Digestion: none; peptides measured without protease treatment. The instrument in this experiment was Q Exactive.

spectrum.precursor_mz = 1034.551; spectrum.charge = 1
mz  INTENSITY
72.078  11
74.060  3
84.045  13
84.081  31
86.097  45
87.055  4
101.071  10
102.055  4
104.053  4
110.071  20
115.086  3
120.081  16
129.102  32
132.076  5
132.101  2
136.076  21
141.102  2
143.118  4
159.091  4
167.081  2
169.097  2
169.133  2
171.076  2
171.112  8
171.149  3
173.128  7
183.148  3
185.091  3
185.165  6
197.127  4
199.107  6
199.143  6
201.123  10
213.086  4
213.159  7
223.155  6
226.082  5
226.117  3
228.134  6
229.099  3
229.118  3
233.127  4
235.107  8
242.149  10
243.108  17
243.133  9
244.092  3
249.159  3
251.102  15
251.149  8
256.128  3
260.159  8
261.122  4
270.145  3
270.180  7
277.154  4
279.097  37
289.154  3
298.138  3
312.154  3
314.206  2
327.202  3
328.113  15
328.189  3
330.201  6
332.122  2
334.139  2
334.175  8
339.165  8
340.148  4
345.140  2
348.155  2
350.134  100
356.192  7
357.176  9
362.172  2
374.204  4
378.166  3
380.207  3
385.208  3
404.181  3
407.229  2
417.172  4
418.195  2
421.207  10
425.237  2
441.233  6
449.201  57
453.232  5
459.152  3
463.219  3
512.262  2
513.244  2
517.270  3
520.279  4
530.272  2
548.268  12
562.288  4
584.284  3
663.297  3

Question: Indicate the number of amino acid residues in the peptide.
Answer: A total of 9 residues.

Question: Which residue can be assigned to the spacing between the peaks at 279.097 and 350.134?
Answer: Delta = 71.037; match: alanine (A) (residue mass 71.037).

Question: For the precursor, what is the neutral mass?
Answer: 1033.544 Da = 1 × (m/z − 1.00728).

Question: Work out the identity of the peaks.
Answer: 350.134 b(3); 449.201 b(4); 86.097 immonium L/I; 279.097 b(2); 136.076 immonium Y; 251.102 a(2); 84.045 immonium Q-NH3; 548.268 b(5); 101.071 immonium Q; 421.207 a(4); 242.149 y(2)-H2O; 260.159 y(2); 334.175 internal-YAV; 270.180 internal-AVV; 356.192 y(3)-H2O; 87.055 immonium N; 374.204 y(3); 327.202 internal-VLN; 132.101 y(1)

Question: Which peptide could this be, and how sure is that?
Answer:
- DYAVVLNQL 99%

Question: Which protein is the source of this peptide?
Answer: Cullin-7 (CUL7, Q14999), residues 741 to 749.